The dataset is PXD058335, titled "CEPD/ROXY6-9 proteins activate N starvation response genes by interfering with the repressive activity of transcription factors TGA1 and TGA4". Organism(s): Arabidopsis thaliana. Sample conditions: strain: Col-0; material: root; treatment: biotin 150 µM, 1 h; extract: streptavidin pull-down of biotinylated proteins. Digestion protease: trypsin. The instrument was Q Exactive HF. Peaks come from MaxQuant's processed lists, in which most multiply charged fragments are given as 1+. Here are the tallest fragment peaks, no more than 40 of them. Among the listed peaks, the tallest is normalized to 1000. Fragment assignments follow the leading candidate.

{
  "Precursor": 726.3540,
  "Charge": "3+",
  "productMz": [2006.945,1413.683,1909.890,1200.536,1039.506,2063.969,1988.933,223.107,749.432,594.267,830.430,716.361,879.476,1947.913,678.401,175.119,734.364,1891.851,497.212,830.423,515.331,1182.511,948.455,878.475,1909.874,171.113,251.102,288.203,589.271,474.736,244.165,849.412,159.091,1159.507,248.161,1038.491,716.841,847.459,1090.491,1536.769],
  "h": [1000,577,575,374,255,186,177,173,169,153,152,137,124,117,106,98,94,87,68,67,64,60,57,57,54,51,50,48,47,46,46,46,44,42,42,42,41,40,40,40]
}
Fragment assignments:
248.161  y2
830.423  y7
1413.683  y13
849.412  y15(2+)
1909.890  y17
2006.945  y18
2063.969  y19
171.113  b2
1988.933  y18-H2O
497.212  int(PDFH)
594.267  int(PPDFH)
Call: LGPPDFHPPTSNSPEENLTK (high)
Mods: none
Formula: C96H145N25O33
Calculated monoisotopic mass: 2176.0437 Da
Error: -1.6 ppm
Residues the ladder does not order: P4-D5, F6-H7, P8-S13, P14-L18, T19-K20